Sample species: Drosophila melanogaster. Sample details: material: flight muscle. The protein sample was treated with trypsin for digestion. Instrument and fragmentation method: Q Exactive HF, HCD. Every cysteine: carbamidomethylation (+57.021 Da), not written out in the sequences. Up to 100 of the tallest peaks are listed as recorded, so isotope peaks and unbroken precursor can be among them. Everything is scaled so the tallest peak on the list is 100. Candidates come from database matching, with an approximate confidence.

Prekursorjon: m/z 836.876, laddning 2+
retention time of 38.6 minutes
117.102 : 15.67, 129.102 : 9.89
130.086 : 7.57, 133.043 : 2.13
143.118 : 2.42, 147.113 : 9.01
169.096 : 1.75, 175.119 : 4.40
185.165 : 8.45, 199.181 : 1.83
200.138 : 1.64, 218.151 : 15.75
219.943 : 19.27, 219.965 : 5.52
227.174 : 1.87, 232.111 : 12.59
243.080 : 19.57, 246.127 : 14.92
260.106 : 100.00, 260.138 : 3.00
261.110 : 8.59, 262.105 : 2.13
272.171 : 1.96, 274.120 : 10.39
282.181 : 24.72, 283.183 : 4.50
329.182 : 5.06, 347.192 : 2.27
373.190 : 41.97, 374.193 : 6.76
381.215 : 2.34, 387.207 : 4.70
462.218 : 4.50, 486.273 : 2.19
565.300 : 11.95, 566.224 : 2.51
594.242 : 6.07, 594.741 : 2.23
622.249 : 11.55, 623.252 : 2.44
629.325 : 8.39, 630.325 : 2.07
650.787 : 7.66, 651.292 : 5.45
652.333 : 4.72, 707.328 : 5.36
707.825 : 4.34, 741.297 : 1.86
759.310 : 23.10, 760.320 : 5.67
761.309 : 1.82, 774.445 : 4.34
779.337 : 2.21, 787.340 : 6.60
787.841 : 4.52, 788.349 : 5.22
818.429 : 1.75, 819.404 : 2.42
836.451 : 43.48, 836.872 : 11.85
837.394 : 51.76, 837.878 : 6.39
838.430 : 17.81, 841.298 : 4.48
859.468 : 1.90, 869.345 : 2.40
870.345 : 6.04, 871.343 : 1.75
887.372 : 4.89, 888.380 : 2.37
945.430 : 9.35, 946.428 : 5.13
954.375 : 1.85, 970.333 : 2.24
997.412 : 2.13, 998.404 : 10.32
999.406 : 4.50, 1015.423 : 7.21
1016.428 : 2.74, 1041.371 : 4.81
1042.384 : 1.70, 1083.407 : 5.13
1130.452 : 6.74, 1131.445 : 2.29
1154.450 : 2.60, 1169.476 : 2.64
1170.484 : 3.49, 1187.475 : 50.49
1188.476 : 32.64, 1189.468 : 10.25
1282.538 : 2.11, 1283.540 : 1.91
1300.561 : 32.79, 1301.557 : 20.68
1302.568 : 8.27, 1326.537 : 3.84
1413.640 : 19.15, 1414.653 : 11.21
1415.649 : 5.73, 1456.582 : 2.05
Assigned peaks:
147.113: y1 +K
218.151: y2 +A
347.192: y3 +E
462.218: y4 +D
622.249: y5 +C
759.310: y6 +H
887.372: y7 +Q
1015.423: y8 +Q
1130.452: y9 +D
1187.475: y10 +G
594.242: y10++
1300.561: y11 +L
650.787: y11++
1413.640: y12 +I
707.328: y12++
787.340: y13++ +C
260.106: b2 +VC
373.190: b3 +I
486.273: b4 +L
1326.537: b11
129.102: y1-H2O
130.086: y1-NH3
200.138: y2-H2O
329.182: y3-H2O
741.297: y6-H2O
869.345: y7-H2O
870.345: y7-NH3
997.412: y8-H2O
998.404: y8-NH3
1169.476: y10-H2O
1282.538: y11-H2O
232.111: a2
836.872: prec++
199.181: IL-CO internal
227.174: IL internal
246.127: CI-CO internal
274.120: CI internal
387.207: CIL internal
133.043: immonium C(cam)
261.110: b2 isotope
374.193: b3 isotope
594.741: y10++ isotope
623.252: y5 isotope
651.292: y11++ isotope
707.825: y12++ isotope
760.320: y6 isotope
787.841: y13++ isotope
788.349: y13++ 2nd isotope
871.343: y7-NH3 isotope
888.380: y7 isotope
999.406: y8-NH3 isotope
1016.428: y8 isotope
1170.484: y10-H2O isotope
1188.476: y10 isotope
1283.540: y11-H2O isotope
1301.557: y11 isotope
1302.568: y11 2nd isotope
1414.653: y12 isotope
1415.649: y12 2nd isotope
Candidates:
  VCILGDQQHCDEAK: very high, 99%
Mods: only the fixed ones | Elemental formula: C67H109N21O25S2 | Theoretical neutral mass: 1671.7345 Da | Matched intensity: 65% | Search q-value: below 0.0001 | Precursor neutral mass: 1671.737 Da